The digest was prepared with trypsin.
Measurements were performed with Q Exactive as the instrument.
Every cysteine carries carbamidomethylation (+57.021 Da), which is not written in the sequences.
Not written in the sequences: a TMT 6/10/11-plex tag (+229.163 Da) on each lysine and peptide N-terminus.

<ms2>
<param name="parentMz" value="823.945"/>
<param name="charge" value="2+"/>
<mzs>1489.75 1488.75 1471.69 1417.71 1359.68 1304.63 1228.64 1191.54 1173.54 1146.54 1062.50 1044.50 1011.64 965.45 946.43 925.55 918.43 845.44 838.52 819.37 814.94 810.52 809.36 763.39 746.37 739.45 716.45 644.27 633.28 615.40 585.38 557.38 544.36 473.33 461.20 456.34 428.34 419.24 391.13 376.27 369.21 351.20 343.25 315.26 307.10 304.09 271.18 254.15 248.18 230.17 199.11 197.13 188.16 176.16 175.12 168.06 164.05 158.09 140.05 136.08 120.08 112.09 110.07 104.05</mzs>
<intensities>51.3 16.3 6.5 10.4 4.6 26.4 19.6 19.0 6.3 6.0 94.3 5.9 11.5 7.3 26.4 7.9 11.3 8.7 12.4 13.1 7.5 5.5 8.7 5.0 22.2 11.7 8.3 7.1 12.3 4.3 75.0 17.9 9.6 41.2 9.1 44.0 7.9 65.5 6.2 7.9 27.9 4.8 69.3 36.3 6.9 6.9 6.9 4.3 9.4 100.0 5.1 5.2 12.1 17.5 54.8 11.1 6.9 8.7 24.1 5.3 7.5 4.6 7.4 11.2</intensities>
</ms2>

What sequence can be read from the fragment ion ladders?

The precursor sits at m/z 823.945 with charge 2+, so the neutral mass is 1645.875 Da.

Starting from water plus a proton (19.018), the y series reads from the C-terminus:
y1 175.12: +156.10 = R
y3 419.24: +244.12 = a gap, perhaps F + P, or L/I + M
y 809.36: +390.12 = an unresolved gap
y 965.45: +156.09 = a gap, perhaps R, or G + V
y 1062.50: +97.05 = P
y 1191.54: +129.04 = E
y 1304.63: +113.09 = L/I
From the final y ion to the whole peptide (MH+): 342.25 = L/I with the terminal +229.16

b-ion series, N-terminus onward, starting at 1.007 (a proton):
b1 343.25: +342.24 = L/I with the terminal +229.16
b2 456.34: +113.09 = L/I
b3 585.38: +129.04 = E
b5 739.45: +154.07 = a gap, perhaps G + P
b6 838.52: +99.07 = V
b7 925.55: +87.03 = S
b 1228.64: +303.09 = an unresolved gap
b 1359.68: +131.04 = M
Step from the final b ion to the whole peptide (MH+ - H2O): 269.19 = a gap, perhaps L/I + R

Between the cleavages of b 739.45 and y 965.45, by the precursor mass: 57.01 = G
Between the cleavages of b 1359.68 and y 175.12, by the precursor mass: 113.09 = L/I

These steps get as far as LLEPGVS[303.09 Da]MLR, leaving the gaps open. Mass does not tell L from I, so L stands for either.

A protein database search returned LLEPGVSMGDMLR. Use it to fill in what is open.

MGD accounts for the 303.09 gap (calc. 303.089).
Whole peptide: calculated 1645.873 Da, measured 1645.875.

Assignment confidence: very high
Labelled peaks:
* 175.12 = y1 +R
* 419.24 = y3 +ML
* 809.36 = y7
* 965.45 = y9 +GV
* 1062.50 = y10 +P
* 1191.54 = y11 +E
* 1304.63 = y12 +L
* 343.25 = b1 +L
* 456.34 = b2 +L
* 585.38 = b3 +E
* 739.45 = b5 +PG
* 838.52 = b6 +V
* 925.55 = b7 +S
* 1228.64 = b10 +MGD
* 1359.68 = b11 +M
* 158.09 = y1-NH3
* 271.18 = y2-NH3
* 1044.50 = y10-H2O
* 1173.54 = y11-H2O
* 315.26 = a1
* 428.34 = a2
* 557.38 = a3
* 810.52 = a6
* 814.94 = prec-H2O(2+)
* 254.15 = internal PGV
* 304.09 = internal MGD
* 391.13 = internal SMGD
* 104.05 = M immonium
* 112.09 = R-NH3 immonium
* 230.17 = tag ion